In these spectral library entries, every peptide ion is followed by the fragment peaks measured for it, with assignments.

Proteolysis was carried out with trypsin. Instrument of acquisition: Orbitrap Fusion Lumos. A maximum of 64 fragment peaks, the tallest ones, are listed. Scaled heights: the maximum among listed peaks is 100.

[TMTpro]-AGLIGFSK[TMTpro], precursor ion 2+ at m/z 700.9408
x=226.819 y=9
x=230.170 y=15
x=233.179 y=12
x=305.214 y=18 assignment=whole tag
x=348.256 y=10 assignment=a1
x=376.251 y=31 assignment=b1
x=377.215 y=2
x=388.288 y=6
x=391.241 y=1
x=433.273 y=26 assignment=b2
x=438.234 y=2
x=451.279 y=1
x=451.319 y=23 assignment=y1
x=470.308 y=1
x=482.344 y=4
x=518.362 y=22 assignment=a3
x=538.351 y=32 assignment=y2
x=538.889 y=3
x=546.357 y=64 assignment=b3
x=548.374 y=3
x=581.305 y=5
x=585.311 y=2
x=587.324 y=2
x=605.392 y=4
x=617.922 y=2
x=618.424 y=3
x=631.445 y=10 assignment=a4
x=659.440 y=50 assignment=b4
x=685.420 y=15 assignment=y3
x=691.937 y=5 assignment=p-H2O++
x=694.389 y=3
x=716.462 y=25 assignment=b5
x=721.422 y=1
x=724.435 y=2 assignment=y4-H2O
x=741.435 y=1
x=742.441 y=70 assignment=y4
x=768.454 y=2
x=835.533 y=10 assignment=a6
x=855.524 y=30 assignment=y5
x=863.529 y=20 assignment=b6
x=864.494 y=5
x=868.498 y=2
x=870.513 y=3
x=922.563 y=3 assignment=a7
x=935.528 y=2
x=950.561 y=11 assignment=b7
x=963.686 y=1
x=967.587 y=1
x=968.596 y=8
x=1007.554 y=3
x=1016.594 y=2
x=1025.629 y=26 assignment=y7
x=1078.598 y=3
x=1080.597 y=1
x=1086.612 y=1
x=1096.666 y=12
x=1150.678 y=2
x=1168.705 y=11
x=1171.712 y=8
x=1221.731 y=5
x=1222.721 y=6
x=1239.740 y=100
x=1243.744 y=48
x=1245.756 y=54
Confidence: very strong

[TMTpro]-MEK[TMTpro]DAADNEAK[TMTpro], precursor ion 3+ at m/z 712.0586
x=226.822 y=22
x=230.170 y=22
x=233.179 y=15
x=305.214 y=15 assignment=whole tag
x=388.288 y=6
x=408.261 y=4 assignment=a1
x=436.254 y=14 assignment=b1
x=451.319 y=31 assignment=y1
x=499.302 y=3 assignment=b3++
x=522.357 y=28 assignment=y2
x=556.816 y=39 assignment=b4++
x=565.297 y=10 assignment=b2
x=592.335 y=10 assignment=b5++
x=605.304 y=3
x=627.853 y=9 assignment=b6++
x=651.399 y=8 assignment=y3
x=685.366 y=30 assignment=b7++
x=706.386 y=17 assignment=p-NH3+++
x=742.386 y=6 assignment=b8++
x=742.889 y=7 assignment=b8++ 13C
x=765.442 y=33 assignment=y4
x=793.415 y=6
x=806.910 y=13 assignment=b9++
x=807.411 y=21 assignment=b9++ 13C
x=837.461 y=3
x=840.469 y=3
x=842.421 y=7 assignment=b10++
x=842.926 y=10 assignment=b10++ 13C
x=850.464 y=5
x=880.466 y=13 assignment=y5
x=951.499 y=23 assignment=y6
x=987.016 y=24
x=987.517 y=100
x=989.520 y=77
x=1001.518 y=3
x=1002.015 y=6
x=1004.526 y=4 assignment=y7-H2O
x=1022.539 y=23 assignment=y7
x=1026.535 y=3
x=1094.561 y=5
x=1112.624 y=7 assignment=b4
x=1137.560 y=7 assignment=y8
x=1208.599 y=7
x=1209.589 y=12
x=1212.596 y=5
x=1213.592 y=6
x=1215.608 y=7
x=1369.732 y=4 assignment=b7
x=1452.667 y=6
x=1524.725 y=3
x=1527.731 y=4
x=1669.824 y=3
x=1741.863 y=6
x=1747.873 y=3
x=1748.873 y=4
x=1750.886 y=4
x=1794.882 y=5
x=1795.870 y=8
x=1811.889 y=11
x=1812.890 y=22
x=1814.883 y=31
x=1819.903 y=21
x=1820.905 y=30
x=1823.925 y=12
Confidence: very strong